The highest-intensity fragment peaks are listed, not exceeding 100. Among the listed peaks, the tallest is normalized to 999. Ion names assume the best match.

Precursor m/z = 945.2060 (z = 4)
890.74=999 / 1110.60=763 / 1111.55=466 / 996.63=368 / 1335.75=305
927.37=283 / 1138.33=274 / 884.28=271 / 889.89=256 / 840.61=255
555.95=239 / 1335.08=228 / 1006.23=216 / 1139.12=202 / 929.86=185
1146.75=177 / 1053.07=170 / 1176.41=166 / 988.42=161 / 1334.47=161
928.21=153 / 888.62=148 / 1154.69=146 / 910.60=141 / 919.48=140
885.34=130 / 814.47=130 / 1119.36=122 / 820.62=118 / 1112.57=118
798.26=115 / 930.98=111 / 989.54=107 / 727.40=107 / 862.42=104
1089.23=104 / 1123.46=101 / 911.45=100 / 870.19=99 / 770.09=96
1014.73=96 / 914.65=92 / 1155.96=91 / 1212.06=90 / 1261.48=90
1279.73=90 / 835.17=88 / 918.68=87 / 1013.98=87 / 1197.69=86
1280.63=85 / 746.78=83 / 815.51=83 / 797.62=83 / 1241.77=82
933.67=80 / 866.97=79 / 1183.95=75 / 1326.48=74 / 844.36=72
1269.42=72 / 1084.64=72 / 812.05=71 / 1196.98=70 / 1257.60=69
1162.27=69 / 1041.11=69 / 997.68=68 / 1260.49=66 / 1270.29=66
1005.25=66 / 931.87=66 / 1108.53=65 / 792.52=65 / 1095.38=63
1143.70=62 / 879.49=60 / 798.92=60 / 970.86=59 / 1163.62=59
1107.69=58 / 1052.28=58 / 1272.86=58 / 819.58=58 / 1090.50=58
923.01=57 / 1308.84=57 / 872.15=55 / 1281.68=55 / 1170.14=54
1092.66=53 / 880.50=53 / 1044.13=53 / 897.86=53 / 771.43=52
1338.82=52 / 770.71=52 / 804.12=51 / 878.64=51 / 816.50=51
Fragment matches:
y7: 727.40
y8 +S: 814.47
y11 +PQA: 1110.60
y11^2: 555.95
y12 +M[+15.9949]: 1257.60
b15^2: 862.42
b18^2 +ISS: 1006.23
b21^2 +PLA: 1146.75
y8+i: 815.51
y11+i: 1111.55
Proposed peptides:
- [-17.0265]-QMPVHYGSQDLHFVTISSPLATQM[+15.9949]PQASGAAYAFK (likely)
- [-17.0265]-QM[+15.9949]PVHYGSQDLHFVTISSPLATQMPQASGAAYAFK (unlikely)
Positional isomers that this scan does not fully resolve.
Measured neutral mass: 3776.795 Da

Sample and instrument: The material is from Magallana gigas. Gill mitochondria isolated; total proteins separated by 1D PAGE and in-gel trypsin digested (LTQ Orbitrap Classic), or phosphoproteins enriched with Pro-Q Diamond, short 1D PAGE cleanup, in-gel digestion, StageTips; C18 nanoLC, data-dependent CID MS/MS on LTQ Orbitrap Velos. Experimental condition: material: gill mitochondria; extract: phosphoprotein-enriched mitochondrial proteins. Peptides were generated by digestion with trypsin. Expect fragment mass errors of up to 0.5 m/z.